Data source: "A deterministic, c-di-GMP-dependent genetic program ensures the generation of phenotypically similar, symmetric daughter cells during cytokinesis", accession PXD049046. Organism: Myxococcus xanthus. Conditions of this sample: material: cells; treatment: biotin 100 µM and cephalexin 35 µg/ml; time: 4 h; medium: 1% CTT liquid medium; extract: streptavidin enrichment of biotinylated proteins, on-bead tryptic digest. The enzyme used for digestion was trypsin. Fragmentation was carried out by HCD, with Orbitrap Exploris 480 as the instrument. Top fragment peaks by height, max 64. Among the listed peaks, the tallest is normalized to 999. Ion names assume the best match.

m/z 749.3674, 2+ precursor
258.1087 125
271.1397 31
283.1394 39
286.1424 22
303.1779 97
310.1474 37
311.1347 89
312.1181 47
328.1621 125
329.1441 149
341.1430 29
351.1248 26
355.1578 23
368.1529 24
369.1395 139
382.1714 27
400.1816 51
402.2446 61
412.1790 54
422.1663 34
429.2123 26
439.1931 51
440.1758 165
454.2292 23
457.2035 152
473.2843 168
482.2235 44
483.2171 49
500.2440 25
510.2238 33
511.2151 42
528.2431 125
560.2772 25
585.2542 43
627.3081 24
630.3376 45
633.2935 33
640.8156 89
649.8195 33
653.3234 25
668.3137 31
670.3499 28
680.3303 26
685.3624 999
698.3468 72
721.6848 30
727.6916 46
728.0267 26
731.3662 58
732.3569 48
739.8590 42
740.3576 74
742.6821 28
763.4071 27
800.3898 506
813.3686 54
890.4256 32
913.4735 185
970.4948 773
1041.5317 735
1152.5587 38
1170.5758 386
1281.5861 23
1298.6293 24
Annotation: 258.1087 (internal QE); 271.1397 (internal AAQ); 303.1779 (y2); 310.1474 (b4-H2O); 311.1347 (b4-NH3); 328.1621 (b4); 329.1441 (internal AQE); 400.1816 (internal AAQE); 402.2446 (y3); 429.2123 (a5); 439.1931 (b5-H2O); 440.1758 (b5-NH3); 457.2035 (b5); 473.2843 (y4); 500.2440 (a6); 511.2151 (b6-NH3); 528.2431 (b6); 640.8156 (y12-H2O++); 649.8195 (y12++); 670.3499 (a8); 680.3303 (b8-H2O); 685.3624 (y6); 698.3468 (b8); 740.3576 (parent-H2O++); 800.3898 (y7); 813.3686 (b9); 913.4735 (y8); 970.4948 (y9); 1041.5317 (y10); 1152.5587 (y11-H2O); 1170.5758 (y11); 1298.6293 (y12)
Likeliest peptide: GAAQEAGLDPDAVQR
Conf.: 99%
PTMs: none | Share of listed intensity explained: 82% | From protein: DsbA family oxidoreductase (HNV28_32560, A0A7Y4MUT8) | Protein's organism: Myxococcus xanthus | Observed mass: 1496.720 Da | Residues whose order the peaks leave open: G1-A3, P10-D11, Q14-R15